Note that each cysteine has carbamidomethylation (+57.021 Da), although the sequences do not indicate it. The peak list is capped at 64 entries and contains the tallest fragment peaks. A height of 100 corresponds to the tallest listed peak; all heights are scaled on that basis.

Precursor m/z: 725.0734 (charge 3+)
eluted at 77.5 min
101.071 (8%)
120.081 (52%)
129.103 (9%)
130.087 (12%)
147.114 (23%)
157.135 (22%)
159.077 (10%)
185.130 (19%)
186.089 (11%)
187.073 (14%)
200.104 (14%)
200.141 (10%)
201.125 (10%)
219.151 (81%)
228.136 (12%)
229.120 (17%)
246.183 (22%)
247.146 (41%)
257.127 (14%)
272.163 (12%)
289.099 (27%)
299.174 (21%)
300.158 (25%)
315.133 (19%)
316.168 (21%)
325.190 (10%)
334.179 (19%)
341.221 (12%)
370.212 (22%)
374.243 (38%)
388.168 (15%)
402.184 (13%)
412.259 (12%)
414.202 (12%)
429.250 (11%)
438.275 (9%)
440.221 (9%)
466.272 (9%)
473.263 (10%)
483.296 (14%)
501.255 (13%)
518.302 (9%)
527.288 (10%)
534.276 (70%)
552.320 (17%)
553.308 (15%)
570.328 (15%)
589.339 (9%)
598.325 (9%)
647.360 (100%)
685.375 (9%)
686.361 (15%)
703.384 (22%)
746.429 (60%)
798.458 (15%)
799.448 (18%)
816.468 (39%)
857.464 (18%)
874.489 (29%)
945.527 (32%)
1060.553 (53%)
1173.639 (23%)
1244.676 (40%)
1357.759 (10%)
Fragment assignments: y6 at 647.360; a2 at 219.151; y5 at 534.276; y7 at 746.429; y10 at 1060.553; imm. F at 120.081; b2 at 247.146; y12 at 1244.676; b8 at 816.468; y4 at 374.243; y9 at 945.527; y8 at 874.489; internal CGA at 289.099; internal AID at 300.158; y11 at 1173.639; y1 at 147.114; b7 at 703.384; internal LAAN at 370.212; internal LA-CO at 157.135; y2 at 246.183; internal ANL at 299.174; b3-H2O at 316.168; b3 at 334.179; internal DAQ at 315.133; internal LA at 185.130; b8-NH3 at 799.448; y8-NH3 at 857.464; internal ID at 229.120; b7-NH3 at 686.361; b8-H2O at 798.458; internal CGAV at 388.168; internal AAN at 257.127; internal AQ at 200.104; internal DA at 187.073; internal LCGA at 402.184; internal QVLC at 501.255; internal DAQV at 414.202; internal NL at 228.136; internal NLI at 341.221; internal SLA at 272.163; y1-NH3 at 130.087; internal ANLI at 412.259; b4-H2O at 429.250; internal AN at 186.089; y9^2+ at 473.263; internal SL at 201.125; y13 at 1357.759; internal DA-CO at 159.077; internal NL-CO at 200.141; b7-H2O at 685.375; b6 at 589.339; b5 at 518.302; y1-H2O at 129.103; imm. Q at 101.071
Matches: {"VFSLAANLIAIDAQVLCGAVK": "99%"}
Mods: only the fixed ones
Molecular formula: C98H165N25O28S
Explained intensity: 91%
Bond coverage: 17 of 20
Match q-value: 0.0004
Taxon: Zalophus californianus
Measured neutral mass: 2172.198 Da
Stretches of unproven order: V1-F2, L4-A5, G18-A19

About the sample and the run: Sampled organism(s): Zalophus californianus. Experimental condition: material: plasma, undepleted. The proteins were cleaved with trypsin. Acquisition instrument: Orbitrap Fusion Lumos.